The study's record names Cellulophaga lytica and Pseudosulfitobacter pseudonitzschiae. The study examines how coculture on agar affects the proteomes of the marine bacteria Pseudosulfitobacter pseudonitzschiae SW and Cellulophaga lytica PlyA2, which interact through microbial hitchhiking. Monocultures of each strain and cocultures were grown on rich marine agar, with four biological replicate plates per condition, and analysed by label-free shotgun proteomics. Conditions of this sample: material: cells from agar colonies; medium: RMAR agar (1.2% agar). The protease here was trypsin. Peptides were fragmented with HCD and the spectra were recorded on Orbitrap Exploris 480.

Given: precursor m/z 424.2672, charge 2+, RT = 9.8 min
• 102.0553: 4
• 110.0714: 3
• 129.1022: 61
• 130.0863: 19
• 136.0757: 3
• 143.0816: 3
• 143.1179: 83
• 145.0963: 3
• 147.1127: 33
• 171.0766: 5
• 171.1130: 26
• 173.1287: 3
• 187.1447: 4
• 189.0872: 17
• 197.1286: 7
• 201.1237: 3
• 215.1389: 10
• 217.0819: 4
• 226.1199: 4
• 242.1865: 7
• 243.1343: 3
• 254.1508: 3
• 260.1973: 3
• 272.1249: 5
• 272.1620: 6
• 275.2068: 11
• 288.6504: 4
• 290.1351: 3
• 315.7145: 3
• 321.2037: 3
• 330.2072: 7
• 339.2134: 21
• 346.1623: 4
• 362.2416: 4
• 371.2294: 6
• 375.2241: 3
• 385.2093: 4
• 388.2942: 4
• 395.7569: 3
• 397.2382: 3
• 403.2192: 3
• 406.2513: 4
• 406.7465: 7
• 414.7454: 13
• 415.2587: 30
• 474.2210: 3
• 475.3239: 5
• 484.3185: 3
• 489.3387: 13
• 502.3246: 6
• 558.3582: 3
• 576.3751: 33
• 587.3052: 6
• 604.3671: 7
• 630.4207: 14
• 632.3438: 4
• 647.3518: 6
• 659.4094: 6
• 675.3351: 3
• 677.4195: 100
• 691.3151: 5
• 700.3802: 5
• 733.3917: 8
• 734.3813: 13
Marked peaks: 129.1022 -> y1-H2O, 130.0863 -> y1-NH3, 143.1179 -> a2, 147.1127 -> y1, 171.0766 -> internal TS-H2O, 171.1130 -> b2, 187.1447 -> internal LT-CO, 189.0872 -> internal TS, 197.1286 -> internal LT-H2O, 215.1389 -> internal LT, 242.1865 -> internal LK, 254.1508 -> b3-H2O, 272.1249 -> internal TST-H2O, 272.1620 -> b3, 275.2068 -> y2, 290.1351 -> internal TST, 330.2072 -> y6-H2O(2+), 339.2134 -> y6(2+), 388.2942 -> y3, 395.7569 -> y7(2+), 403.2192 -> internal LTST, 415.2587 -> prec-H2O(2+), 489.3387 -> y4, 558.3582 -> y5-H2O, 576.3751 -> y5, 659.4094 -> y6-H2O, 677.4195 -> y6
Peptide: GLTSTLKK (99%)
Modifications: none
Intensity explained: 74%
Backbone bonds with an ion: 7 of 7
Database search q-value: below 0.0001
Protein's organism: Cellulophaga lytica